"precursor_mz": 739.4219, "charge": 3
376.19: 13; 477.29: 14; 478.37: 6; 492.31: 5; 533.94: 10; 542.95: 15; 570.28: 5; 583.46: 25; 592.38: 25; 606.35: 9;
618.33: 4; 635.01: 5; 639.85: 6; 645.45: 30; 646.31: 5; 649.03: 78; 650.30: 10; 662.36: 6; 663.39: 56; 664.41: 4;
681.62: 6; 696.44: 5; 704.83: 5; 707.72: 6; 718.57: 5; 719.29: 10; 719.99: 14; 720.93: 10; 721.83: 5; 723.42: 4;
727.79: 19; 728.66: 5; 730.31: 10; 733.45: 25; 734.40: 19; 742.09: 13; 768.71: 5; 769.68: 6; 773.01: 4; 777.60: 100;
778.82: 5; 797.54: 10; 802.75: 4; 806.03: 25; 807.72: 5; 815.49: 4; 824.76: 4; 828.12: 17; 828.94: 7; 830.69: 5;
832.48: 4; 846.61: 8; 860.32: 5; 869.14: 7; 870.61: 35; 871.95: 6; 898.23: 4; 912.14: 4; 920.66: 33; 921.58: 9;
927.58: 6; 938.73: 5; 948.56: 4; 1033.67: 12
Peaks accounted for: 376.19 y1 | 477.29 y2 | 492.31 b7^2 | 533.94 b8-18^2 | 542.95 b8^2 | 583.46 b9-18^2 | 592.38 b9^2 | 606.35 y3 | 645.45 y4-18 | 649.03 b10^2 | 663.39 y4 | 664.41 y4 iso1 | 734.40 y5 | 742.09 b11^2 | 777.60 b12^2 | 806.03 b13^2 | 846.61 b6 | 870.61 b14^2 | 920.66 y6 or b15^2 | 1033.67 y7
Proposed peptides:
1. [TMT6plex]-ALLSTMHTVLWAGETK[TMT6plex] - confident, 99%
Mass error: -0.1 ppm
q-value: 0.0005
Organism: Homo sapiens
Observed mass: 2215.244 Da
Order not shown by the fragments: A1-M6

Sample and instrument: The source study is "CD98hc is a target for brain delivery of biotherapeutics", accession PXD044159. The sample comes from Homo sapiens. Digestion protease: trypsin. The peptide ions were fragmented by CID; the mass spectrometer was Orbitrap Fusion. Fragment m/z values are accurate only to about 0.5.